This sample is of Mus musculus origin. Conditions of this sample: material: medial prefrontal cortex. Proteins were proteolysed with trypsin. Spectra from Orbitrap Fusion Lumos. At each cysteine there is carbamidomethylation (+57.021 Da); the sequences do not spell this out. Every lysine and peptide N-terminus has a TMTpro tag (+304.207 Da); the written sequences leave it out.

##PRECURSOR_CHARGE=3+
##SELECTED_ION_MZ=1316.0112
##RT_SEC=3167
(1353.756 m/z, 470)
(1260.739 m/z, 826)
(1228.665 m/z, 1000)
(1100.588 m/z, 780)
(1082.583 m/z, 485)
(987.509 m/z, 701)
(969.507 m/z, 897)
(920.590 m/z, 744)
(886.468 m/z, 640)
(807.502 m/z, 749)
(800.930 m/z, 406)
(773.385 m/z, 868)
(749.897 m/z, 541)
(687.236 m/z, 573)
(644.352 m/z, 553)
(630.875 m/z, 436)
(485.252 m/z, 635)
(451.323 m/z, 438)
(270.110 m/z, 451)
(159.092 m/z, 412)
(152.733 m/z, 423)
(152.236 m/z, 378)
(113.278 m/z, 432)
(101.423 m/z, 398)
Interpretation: SHDEITIQPGDIVMVDESQTGEPGWLGGELK (strong)
Elemental formula: C160[13C]14H275N39[15N]4O58S | Calculated monoisotopic mass: 3944.9963 Da | Share of listed intensity explained: 71% | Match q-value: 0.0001 | Protein match: Intersectin-1 (Itsn1, Q9Z0R4) | Organism: Mus musculus | Measured neutral mass: 3945.012 Da | Residues whose order the peaks leave open: S1-E4, P9-E22, P23-W25, G27-L30
Annotated peaks: 451.323 is y1+ +K, 807.502 is y5+, 920.590 is y6+ +L, 1260.739 is y9+ +PGW, 630.875 is y9++, 773.385 is b4+, 886.468 is b5+ +I, 987.509 is b6+ +T, 1100.588 is b7+ +I, 1228.665 is b8+ +Q, 969.507 is b6-H2O+, 485.252 is b6-H2O++, 1082.583 is b7-H2O+, 270.110 is internal PGD, 159.092 is imm. W